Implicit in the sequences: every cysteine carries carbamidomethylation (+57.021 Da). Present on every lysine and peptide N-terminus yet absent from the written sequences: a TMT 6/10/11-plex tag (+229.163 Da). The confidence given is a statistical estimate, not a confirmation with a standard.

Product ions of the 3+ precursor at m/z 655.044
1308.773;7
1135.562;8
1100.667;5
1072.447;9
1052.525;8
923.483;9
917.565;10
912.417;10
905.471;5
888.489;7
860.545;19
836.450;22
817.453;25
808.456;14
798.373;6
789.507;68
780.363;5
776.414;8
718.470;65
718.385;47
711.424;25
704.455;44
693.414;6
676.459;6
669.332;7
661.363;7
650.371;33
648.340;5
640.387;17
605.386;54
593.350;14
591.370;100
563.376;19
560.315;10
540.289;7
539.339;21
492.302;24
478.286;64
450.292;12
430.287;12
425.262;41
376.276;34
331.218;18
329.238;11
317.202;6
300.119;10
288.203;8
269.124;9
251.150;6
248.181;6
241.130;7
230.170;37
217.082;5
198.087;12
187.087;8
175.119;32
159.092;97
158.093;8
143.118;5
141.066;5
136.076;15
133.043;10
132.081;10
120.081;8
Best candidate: VYLLAAGGTAVGTGLNTR
ID confidence: very high, 99%
Modified residues: only the fixed ones; Explained intensity: 35%; Bonds covered: 13 of 17; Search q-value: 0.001; Neutral mass: 1962.110 Da; Order not shown by the fragments: G8-T9, G14-T17
Fragment matches: 175.119 is y1; 560.315 is y5; 661.363 is y6; 718.385 is y7; 817.453 is y8; 888.489 is y9; 329.238 is b1; 492.302 is b2; 605.386 is b3; 718.470 is b4; 789.507 is b5; 860.545 is b6; 917.565 is b7; 158.093 is y1-NH3; 136.076 is Y immonium; 230.170 is intact tag

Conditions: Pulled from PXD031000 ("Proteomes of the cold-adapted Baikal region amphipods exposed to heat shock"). Digestion enzyme: trypsin. The instrument in this experiment was Q Exactive. Multiply charged fragments may be listed at their singly charged m/z, since the data were charge-deconvoluted.